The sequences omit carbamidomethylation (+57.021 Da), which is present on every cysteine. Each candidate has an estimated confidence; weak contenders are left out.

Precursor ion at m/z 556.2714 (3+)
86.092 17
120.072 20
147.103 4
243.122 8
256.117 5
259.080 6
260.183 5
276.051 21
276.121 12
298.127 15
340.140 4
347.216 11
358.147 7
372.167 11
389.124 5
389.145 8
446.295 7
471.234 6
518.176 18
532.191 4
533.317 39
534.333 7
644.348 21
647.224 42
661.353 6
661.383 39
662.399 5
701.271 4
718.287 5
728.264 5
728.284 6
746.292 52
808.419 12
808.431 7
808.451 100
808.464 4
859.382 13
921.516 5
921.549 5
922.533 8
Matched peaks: 389.145 [b3] | 446.295 [y4] | 647.224 [b5] | 661.383 [y6] | 728.284 [b6-H2O] | 746.292 [b6] | 808.451 [y7] | 859.382 [b7]
Possible sequences:
* DCLEEVIFQSVSIK (good)
PTMs: only the fixed ones; Theoretical neutral mass: 1665.8284 Da; Precursor error: -21.6 ppm; Bond coverage: 6 of 13; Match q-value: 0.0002; Source protein: 3-dehydroquinate synthase (aroB, A0AAE7ANP7); Residues: 197-210; Neutral mass: 1665.792 Da; Stretches of unproven order: D1-L3, Q9-S10, V11-K14

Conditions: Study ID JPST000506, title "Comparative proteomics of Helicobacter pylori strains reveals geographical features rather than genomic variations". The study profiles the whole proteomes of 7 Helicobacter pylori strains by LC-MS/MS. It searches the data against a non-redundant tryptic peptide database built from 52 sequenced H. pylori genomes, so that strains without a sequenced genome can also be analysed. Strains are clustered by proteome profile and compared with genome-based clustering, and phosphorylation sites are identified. The sample: organism: Helicobacter pylori. Proteins were digested with trypsin.